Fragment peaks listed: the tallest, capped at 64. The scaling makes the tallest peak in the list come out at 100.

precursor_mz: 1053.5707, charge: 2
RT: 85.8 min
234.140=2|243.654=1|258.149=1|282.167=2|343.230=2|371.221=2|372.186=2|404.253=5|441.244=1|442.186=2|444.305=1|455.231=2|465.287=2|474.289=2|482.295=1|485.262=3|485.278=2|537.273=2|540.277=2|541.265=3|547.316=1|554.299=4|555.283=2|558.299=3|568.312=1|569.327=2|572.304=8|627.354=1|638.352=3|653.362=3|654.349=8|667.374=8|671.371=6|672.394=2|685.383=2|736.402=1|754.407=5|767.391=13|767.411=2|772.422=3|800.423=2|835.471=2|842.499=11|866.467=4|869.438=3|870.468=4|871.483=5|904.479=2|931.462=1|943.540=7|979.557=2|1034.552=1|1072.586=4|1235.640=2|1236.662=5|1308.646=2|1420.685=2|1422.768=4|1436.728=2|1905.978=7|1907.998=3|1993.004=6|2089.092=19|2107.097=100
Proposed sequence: VTVGQSISVYETPSLALVDK
Estimated probability: 90%
PTMs: none | Mass error: +0.6 ppm | Cleavages seen: 9 of 19 | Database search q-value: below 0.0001 | Neutral mass: 2105.127 Da
What each peak is:
234.140=2 unassigned|243.654=1 unassigned|258.149=1 unassigned|282.167=2 unassigned|343.230=2 unassigned|371.221=2 unassigned|372.186=2 internal-VGQS|404.253=5 unassigned|441.244=1 unassigned|442.186=2 unassigned|444.305=1 unassigned|455.231=2 unassigned|465.287=2 unassigned|474.289=2 y4|482.295=1 internal-PSLAL|485.262=3 unassigned|485.278=2 b5|537.273=2 unassigned|540.277=2 unassigned|541.265=3 unassigned|547.316=1 unassigned|554.299=4 b6-H2O|555.283=2 b6-NH3|558.299=3 unassigned|568.312=1 unassigned|569.327=2 unassigned|572.304=8 b6|627.354=1 unassigned|638.352=3 unassigned|653.362=3 unassigned|654.349=8 unassigned|667.374=8 b7-H2O|671.371=6 unassigned|672.394=2 unassigned|685.383=2 b7|736.402=1 unassigned|754.407=5 b8-H2O|767.391=13 unassigned|767.411=2 unassigned|772.422=3 b8|800.423=2 unassigned|835.471=2 unassigned|842.499=11 y8|866.467=4 y16-H2O++|869.438=3 unassigned|870.468=4 unassigned|871.483=5 b9|904.479=2 unassigned|931.462=1 unassigned|943.540=7 y9|979.557=2 unassigned|1034.552=1 b10|1072.586=4 y10|1235.640=2 y11|1236.662=5 unassigned|1308.646=2 unassigned|1420.685=2 unassigned|1422.768=4 unassigned|1436.728=2 unassigned|1905.978=7 unassigned|1907.998=3 unassigned|1993.004=6 unassigned|2089.092=19 unassigned|2107.097=100 unassigned
Looks chimeric with: ISGLSNVQAEELVEFSSGIK (2+, m/z 1054.05): 404.25 -> y4; 638.35 -> y6; 671.37 -> b7; 767.39 -> y7; 870.47 -> b9; 1436.73 -> y13

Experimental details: The sample under study is from Schizosaccharomyces pombe 927. Anti-cMyc immunoprecipitation from mitochondria (Mg2+), short SDS-PAGE migration, Coomassie staining, in-gel trypsin digestion; nanoElute C18 Aurora column 100 min gradient, timsTOF Pro PASEF DDA, m/z 100-1700. Conditions of this sample: material: mitochondria; extract: anti-cMyc immunoprecipitate. Peptides were generated by digestion with trypsin. The instrument was timsTOF Pro.